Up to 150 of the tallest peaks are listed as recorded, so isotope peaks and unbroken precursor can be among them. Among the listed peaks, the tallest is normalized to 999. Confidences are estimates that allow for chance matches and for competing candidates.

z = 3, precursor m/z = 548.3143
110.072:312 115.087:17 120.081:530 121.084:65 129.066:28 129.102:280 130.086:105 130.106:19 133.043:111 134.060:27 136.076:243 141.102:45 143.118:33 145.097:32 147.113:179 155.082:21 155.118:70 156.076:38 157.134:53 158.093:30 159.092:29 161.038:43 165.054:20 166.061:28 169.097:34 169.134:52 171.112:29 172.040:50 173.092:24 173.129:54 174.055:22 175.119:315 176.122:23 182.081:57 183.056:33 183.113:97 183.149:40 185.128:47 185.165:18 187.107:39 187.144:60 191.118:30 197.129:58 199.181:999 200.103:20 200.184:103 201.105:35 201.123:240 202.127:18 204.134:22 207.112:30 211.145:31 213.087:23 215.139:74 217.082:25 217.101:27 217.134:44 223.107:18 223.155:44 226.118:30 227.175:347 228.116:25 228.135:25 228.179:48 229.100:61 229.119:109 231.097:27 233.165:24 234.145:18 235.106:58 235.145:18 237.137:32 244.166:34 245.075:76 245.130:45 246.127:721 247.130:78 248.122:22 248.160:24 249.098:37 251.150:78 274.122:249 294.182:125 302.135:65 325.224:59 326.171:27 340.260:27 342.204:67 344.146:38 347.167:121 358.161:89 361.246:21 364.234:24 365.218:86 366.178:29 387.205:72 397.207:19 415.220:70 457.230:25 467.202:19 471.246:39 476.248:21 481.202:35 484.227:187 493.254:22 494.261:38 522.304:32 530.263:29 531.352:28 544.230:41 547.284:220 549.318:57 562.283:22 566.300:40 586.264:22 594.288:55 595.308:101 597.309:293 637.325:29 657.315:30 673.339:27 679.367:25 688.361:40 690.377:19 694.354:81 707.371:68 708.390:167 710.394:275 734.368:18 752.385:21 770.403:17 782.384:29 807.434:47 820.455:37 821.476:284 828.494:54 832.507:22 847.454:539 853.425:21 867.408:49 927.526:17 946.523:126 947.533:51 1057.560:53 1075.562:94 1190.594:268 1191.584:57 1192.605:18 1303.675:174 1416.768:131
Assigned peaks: 110.072 = imm(H), 158.093 = y(1)-NH3, 175.119 = y(1), 176.122 = y(1) isotope, 199.181 = a(2), 200.184 = a(2) isotope, 227.175 = b(2), 228.179 = b(2) isotope, 340.260 = b(3), 342.204 = internal IID, 344.146 = internal DEV, 347.167 = y(3), 358.161 = internal IDE, 364.234 = internal HLL, 366.178 = internal EVH, 457.230 = internal IDEV, 467.202 = y(4)-NH3, 471.246 = internal IIDE, 481.202 = internal DEVH, 484.227 = y(4), 597.309 = y(5), 710.394 = y(6), 847.454 = y(7), 946.523 = y(8), 947.533 = y(8) isotope, 1057.560 = y(9)-H2O, 1075.562 = y(9), 1190.594 = y(10), 1303.675 = y(11), 1416.768 = y(12)
Possible sequences:
#1 LIIIDEVHLLHGDR	0.55
#2 LLIIDEVHLLHGDR	0.45
The sequence fits with Ile and with Leu.

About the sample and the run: The study's record names Spodoptera frugiperda and Trichoplusia ni. Sample details: strain: Sf21; material: cells; extract: tryptic peptides, high pH reversed-phase prefractionated; method: MaxQuant Andromeda peak list, HCD FTMS. The digestion used trypsin. The peak lists were processed by MaxQuant, which moves fragments of known charge to their 1+ m/z.